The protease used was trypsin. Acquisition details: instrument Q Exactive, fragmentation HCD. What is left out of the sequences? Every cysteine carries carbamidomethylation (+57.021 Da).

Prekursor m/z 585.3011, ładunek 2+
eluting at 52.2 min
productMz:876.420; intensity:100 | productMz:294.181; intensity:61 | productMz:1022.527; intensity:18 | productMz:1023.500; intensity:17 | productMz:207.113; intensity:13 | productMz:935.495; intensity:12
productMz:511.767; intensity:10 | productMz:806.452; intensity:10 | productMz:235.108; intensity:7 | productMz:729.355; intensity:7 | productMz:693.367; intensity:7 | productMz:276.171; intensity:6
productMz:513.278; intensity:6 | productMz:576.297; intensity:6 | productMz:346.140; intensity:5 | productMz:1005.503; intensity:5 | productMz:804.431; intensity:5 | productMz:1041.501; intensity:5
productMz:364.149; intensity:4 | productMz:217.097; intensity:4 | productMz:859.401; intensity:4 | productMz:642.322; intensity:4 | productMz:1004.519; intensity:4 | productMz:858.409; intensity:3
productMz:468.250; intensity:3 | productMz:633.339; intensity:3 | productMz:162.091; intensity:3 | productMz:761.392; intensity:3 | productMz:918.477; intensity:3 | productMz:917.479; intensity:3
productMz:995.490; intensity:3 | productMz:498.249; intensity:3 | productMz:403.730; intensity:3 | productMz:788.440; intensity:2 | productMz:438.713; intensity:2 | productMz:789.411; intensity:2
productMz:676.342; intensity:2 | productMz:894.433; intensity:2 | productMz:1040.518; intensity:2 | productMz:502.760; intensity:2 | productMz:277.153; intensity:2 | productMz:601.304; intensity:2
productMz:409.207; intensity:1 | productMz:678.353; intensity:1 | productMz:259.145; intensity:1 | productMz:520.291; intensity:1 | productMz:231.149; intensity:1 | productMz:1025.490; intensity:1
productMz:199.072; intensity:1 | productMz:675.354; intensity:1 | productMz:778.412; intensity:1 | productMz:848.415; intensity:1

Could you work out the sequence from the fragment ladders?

Since the precursor at m/z 585.3011 has charge 2+, its neutral mass is 1168.588 Da.

With water plus a proton (19.018) as the starting point, the y ladder from the C-terminus reads:
y2 294.181: +275.163 = a mass that would fit F + K
y3 409.207: +115.026 = D
y5 693.367: +284.160 = a mass that would fit Q + R
y6 806.452: +113.085 = L/I
y7 935.495: +129.043 = E
y8 1022.527: +87.032 = S
Spacing between the final y ion and MH+: 147.07 = F

The b ions, taken from the N-terminus, build up from a proton (1.007):
b2 235.108: +234.101 = a mass that would fit A + Y, or F + S, or H + P
b3 364.149: +129.041 = E
b5 633.339: +269.190 = a mass that would fit L/I + R
b6 761.392: +128.053 = Q
b7 876.420: +115.028 = D
MH+ less water exceeds the last b ion by 275.16, corresponding to a mass that would fit F + K

From b 633.339, y 693.367 and the neutral mass: 156.10 = R

From these steps alone: FSELRQD[275.163 Da]. Read L as L or I.

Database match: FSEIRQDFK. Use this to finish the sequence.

FK weighs 275.163, for the gap of 275.163.
Total: 1168.588 Da calculated, 1168.588 Da from the precursor.

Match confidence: almost certain, 99%
What each peak is: 876.420: b7 | 294.181: y2 | 1022.527: y8 | 207.113: a2 | 935.495: y7 | 511.767: y8^2 | 806.452: y6 | 235.108: b2 | 693.367: y5 | 276.171: y2-18 | 513.278: int. IRQD | 576.297: prec-18^2 | 346.140: b3-18 | 1005.503: y8-17 | 364.149: b3 | 217.097: b2-18 | 859.401: b7-17 | 1004.519: y8-18 | 858.409: b7-18 | 468.250: y7^2 | 633.339: b5 | 761.392: b6 | 918.477: y7-17 | 917.479: y7-18 | 403.730: y6^2 | 788.440: y6-18 | 438.713: b7^2 | 676.342: y5-17 | 502.760: y8-18^2 | 277.153: y2-17 | 409.207: y3 | 675.354: y5-18